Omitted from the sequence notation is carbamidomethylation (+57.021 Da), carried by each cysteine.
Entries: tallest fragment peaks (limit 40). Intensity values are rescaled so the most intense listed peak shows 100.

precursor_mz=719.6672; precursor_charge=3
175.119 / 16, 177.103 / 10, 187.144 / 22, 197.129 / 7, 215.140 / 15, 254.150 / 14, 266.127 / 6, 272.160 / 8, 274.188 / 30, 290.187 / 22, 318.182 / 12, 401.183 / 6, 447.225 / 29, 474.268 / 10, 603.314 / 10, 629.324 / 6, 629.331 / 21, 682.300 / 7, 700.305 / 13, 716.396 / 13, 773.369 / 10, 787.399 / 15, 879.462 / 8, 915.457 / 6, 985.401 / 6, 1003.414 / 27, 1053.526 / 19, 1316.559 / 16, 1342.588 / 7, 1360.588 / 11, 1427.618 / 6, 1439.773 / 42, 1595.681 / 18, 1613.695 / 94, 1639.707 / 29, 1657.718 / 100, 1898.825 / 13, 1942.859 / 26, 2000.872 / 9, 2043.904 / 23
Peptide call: ITGLDPAEPYFQGTPEEVR, carrying a potassium ion in place of a proton (+37.956 Da) at an undetermined site 0.90
Measured neutral mass: 2155.980 Da
Assigned peaks: y1 (175.119); a2 (187.144); b2-H2O (197.129); b2 (215.140); b3-H2O (254.150); b3 (272.160); y2 (274.188); y5 (629.324); y7 (787.399); y8 (915.457); b13 (1427.618); y14-H2O (1639.707); y14 (1657.718); y17 (1942.859); y18 (2043.904)

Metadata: The sample material stems from Mus musculus. Islets (~100 per mouse) lysed in RIPA, ethanol-precipitated, reduced/alkylated (TCEP/CAA), trypsin digested; nanoLC on 50 cm C18 column, 180 min gradient, Q Exactive Plus, top-10 data-dependent HCD, triplicate injections. Recorded for this sample: strain: NOD; material: pancreatic islets. Proteolytic enzyme: trypsin. Note that fragments of known charge are reported as if singly charged.